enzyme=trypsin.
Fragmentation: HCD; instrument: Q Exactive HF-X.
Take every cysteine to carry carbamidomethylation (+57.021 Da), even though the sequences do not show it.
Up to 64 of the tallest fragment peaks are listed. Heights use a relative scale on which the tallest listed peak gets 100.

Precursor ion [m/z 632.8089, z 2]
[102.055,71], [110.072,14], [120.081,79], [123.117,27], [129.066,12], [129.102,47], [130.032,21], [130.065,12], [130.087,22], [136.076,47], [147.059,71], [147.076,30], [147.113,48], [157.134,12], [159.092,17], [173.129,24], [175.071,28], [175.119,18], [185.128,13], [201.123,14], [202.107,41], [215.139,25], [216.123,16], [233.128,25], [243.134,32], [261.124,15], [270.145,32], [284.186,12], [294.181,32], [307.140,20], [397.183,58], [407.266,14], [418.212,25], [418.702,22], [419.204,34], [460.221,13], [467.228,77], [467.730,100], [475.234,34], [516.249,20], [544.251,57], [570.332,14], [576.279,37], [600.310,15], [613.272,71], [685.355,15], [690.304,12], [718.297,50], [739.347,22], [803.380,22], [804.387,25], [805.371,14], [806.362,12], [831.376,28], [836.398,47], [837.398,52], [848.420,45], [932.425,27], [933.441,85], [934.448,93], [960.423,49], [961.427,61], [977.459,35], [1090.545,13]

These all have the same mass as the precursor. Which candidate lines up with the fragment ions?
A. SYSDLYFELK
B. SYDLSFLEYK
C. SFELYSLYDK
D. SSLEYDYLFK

D fits best. Tally of matched b and y ions: 1 for A, 1 for B, 1 for C and 9 for D.

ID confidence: 99%
Matched peaks:
102.055  Imm-E
120.081  Imm-F
129.102  y1-18
130.087  y1-17
136.076  Imm-Y
147.076  a2
147.113  y1
175.071  b2
270.145  b3-18
294.181  y2
407.266  y3
570.332  y4
685.355  y5
848.420  y6
977.459  y7
1090.545  y8